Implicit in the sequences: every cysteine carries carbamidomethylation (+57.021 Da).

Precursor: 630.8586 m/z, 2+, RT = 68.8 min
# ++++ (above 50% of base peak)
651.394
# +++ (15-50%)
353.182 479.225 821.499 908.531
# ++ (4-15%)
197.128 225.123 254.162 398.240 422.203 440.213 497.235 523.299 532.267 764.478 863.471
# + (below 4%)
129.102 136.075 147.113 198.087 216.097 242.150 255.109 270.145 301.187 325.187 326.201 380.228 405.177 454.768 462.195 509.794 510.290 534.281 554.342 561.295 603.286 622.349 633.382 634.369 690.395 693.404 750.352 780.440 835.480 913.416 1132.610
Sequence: [-17.0265]-QLQSGLPRPPGK
Probability correct: 99%
Backbone bonds with an ion: 9 of 11 | Source protein: Fibroblast growth factor 3 (FGF3, P11487) | Species: Homo sapiens | Precursor neutral mass: 1259.703 Da | Residues whose order the peaks leave open: Q1-L2, P10-G11
Marked peaks: y6 (651.394) | b5-18 (479.225) | b3 (353.182) | y9 (908.531) | y8 (821.499) | y4 (398.240) | b4-18 (422.203) | b5 (497.235) | a2 (197.128) | y7 (764.478) | b8 (863.471) | b2 (225.123) | internal PR (254.162) | b4 (440.213) | y5 (554.342) | y10-17^2 (510.290) | y6^2 (326.201) | precursor-17^2 (622.349) | y3 (301.187) | internal LQ (242.150) | a3 (325.187) | y10-18^2 (509.794) | internal QS-18 (198.087) | y6-17 (634.369) | y9^2 (454.768) | a8 (835.480) | y1-18 (129.102) | y4-18 (380.228) | y1 (147.113) | internal QS (216.097)

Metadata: Biological source: Homo sapiens. Enzyme used for proteolysis: trypsin. Fragmentation used: HCD.